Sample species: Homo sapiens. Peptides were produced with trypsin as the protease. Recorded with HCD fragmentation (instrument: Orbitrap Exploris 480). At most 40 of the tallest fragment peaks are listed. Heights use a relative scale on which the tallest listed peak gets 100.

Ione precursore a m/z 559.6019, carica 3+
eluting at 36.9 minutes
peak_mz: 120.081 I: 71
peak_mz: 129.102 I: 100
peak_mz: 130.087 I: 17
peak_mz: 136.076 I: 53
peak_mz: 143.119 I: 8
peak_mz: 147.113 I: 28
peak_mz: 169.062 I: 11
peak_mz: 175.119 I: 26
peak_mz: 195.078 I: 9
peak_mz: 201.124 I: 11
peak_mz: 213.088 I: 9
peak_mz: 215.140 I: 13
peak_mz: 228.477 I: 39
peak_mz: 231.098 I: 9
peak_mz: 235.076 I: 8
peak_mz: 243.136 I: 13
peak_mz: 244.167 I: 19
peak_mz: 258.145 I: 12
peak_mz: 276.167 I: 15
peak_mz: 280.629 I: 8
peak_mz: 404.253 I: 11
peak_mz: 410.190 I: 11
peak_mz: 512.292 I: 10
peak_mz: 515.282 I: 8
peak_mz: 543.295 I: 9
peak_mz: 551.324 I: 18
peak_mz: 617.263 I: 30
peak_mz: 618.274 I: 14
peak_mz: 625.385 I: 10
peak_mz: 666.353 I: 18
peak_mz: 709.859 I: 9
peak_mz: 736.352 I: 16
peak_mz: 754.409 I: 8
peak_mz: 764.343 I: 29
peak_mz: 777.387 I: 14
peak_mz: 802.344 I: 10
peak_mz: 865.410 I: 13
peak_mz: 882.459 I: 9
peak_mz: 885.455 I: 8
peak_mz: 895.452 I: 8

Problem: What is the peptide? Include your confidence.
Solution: EEYRGFTQDFKEK
Confidence: 0.99

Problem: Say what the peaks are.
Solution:
120.081  Imm-F
129.102  y1-H2O
130.087  y1-NH3
136.076  Imm-Y
147.113  y1
231.098  a2
258.145  y2-H2O
276.167  y4++
280.629  b4-H2O++
404.253  y3
551.324  y4
617.263  b5-H2O
666.353  y5
709.859  y11++
764.343  b6-H2O
777.387  y6-NH3
895.452  y7

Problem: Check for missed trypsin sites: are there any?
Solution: Cleavage did not occur after R4 and K11; the total is 2.

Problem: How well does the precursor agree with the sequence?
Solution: m/z (calc) = 559.6020; error = -0.2 ppm.